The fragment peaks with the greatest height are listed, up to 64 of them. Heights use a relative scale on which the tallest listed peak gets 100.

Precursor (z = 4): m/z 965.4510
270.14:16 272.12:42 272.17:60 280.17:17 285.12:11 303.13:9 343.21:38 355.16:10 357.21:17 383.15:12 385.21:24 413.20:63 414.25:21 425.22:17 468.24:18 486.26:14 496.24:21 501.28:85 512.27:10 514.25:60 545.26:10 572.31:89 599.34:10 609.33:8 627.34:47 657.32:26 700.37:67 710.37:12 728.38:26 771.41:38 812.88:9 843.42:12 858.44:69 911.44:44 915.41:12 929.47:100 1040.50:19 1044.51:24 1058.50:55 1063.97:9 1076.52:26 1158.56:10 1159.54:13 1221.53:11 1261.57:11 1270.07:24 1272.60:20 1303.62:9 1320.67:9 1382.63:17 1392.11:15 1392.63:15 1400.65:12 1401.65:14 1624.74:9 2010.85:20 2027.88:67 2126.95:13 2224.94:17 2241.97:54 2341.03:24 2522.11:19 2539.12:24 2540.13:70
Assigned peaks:
m/z 272.17: y2
m/z 343.21: y3
m/z 414.25: y4
m/z 501.28: y5
m/z 572.31: y6
m/z 700.37: y7
m/z 771.41: y8
m/z 858.44: y9
m/z 1044.51: y11
m/z 1158.56: y12
m/z 1272.60: y13
m/z 1400.65: y14
m/z 1624.74: y16
m/z 812.88: y16++
m/z 2027.88: y20
m/z 2126.95: y21
m/z 1063.97: y21++
m/z 2241.97: y22
m/z 2341.03: y23
m/z 1221.53: y24++
m/z 2539.12: y25
m/z 1270.07: y25++
m/z 272.12: b3
m/z 385.21: b4
m/z 514.25: b5
m/z 627.34: b6
m/z 728.38: b7
m/z 1076.52: b10
m/z 1320.67: b12
m/z 1382.63: y14-H2O
m/z 2010.85: y20-NH3
m/z 2224.94: y22-NH3
m/z 2522.11: y25-NH3
m/z 1261.57: y25-NH3++
m/z 496.24: b5-H2O
m/z 609.33: b6-H2O
m/z 710.37: b7-H2O
m/z 911.44: b9-H2O
m/z 1058.50: b10-H2O
m/z 1303.62: b12-NH3
m/z 357.21: a4
m/z 486.26: a5
m/z 599.34: a6
m/z 285.12: int(TNS-H2O)
m/z 303.13: int(TNS)
m/z 413.20: int(PTVD)
m/z 512.27: int(PTVDV)
m/z 657.32: int(PFPTVD)
m/z 2540.13: y25 M+1
Match: N(deam)GVLEITNSFPFPTVDVSNSDSHQNNDASAQASAAPR
Certainty: 95%
Calculated monoisotopic mass: 3857.7729 Da | Mass error: +0.5 ppm | Matched intensity: 83% | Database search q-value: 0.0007 | Source protein: Eukaryotic translation initiation factor 3 subunit H (BJF96_g5169, A0A2J8C3E7) | Species: Verticillium dahliae | Measured neutral mass: 3857.775 Da | Residues the ladder does not order: N1-V3, N8-F10, P11-F12, S18-D21, S22-H23, D27-A28, P36-R37

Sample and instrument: The sample was prepared from Verticillium dahliae JR2. Peptides were produced with trypsin as the protease. The spectra were recorded on Q Exactive HF. Fragment m/z values are singly charged equivalents where a charge could be assigned, and as recorded otherwise.